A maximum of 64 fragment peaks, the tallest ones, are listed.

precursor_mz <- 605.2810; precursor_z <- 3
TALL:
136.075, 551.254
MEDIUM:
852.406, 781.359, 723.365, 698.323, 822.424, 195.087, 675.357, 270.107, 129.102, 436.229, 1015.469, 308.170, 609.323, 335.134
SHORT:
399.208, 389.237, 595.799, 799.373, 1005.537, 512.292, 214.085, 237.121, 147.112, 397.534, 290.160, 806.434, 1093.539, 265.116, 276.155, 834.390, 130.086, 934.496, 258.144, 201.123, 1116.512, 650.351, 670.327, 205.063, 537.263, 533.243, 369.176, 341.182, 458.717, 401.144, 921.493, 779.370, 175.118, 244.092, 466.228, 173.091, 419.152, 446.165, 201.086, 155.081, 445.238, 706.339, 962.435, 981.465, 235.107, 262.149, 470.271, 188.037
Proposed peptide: HGIQDFTYENGYLEK (90%)
Elemental formula: C82H116N20O27 | Calculated monoisotopic mass: 1812.8319 Da | Precursor mass error: -5.9 ppm | Intensity explained: 63% | Cleavages seen: 12 of 14 | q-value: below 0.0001 | Order taken from the database: H1-G2, G11-Y12
Fragment annotation:
* 129.102 = y1-H2O
* 130.086 = y1-NH3
* 136.075 = Imm-Y
* 147.112 = y1
* 195.087 = b2
* 237.121 = int(TY-CO)
* 244.092 = int(QD)
* 258.144 = y2-H2O
* 265.116 = int(TY)
* 276.155 = y2
* 290.160 = b3-H2O
* 308.170 = b3
* 335.134 = int(NGY)
* 389.237 = y3
* 436.229 = b4
* 533.243 = b5-H2O
* 551.254 = b5
* 609.323 = y5
* 670.327 = a6
* 698.323 = b6
* 706.339 = y6-NH3
* 723.365 = y6
* 781.359 = b7-H2O
* 799.373 = b7
* 834.390 = y7-H2O
* 852.406 = y7
* 962.435 = b8
* 1015.469 = y8
* 1116.512 = y9

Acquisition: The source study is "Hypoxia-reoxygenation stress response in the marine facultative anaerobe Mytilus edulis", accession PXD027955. Species of origin: Mytilus edulis. The peptides result from digestion with trypsin. Measurements were performed with Q Exactive as the instrument.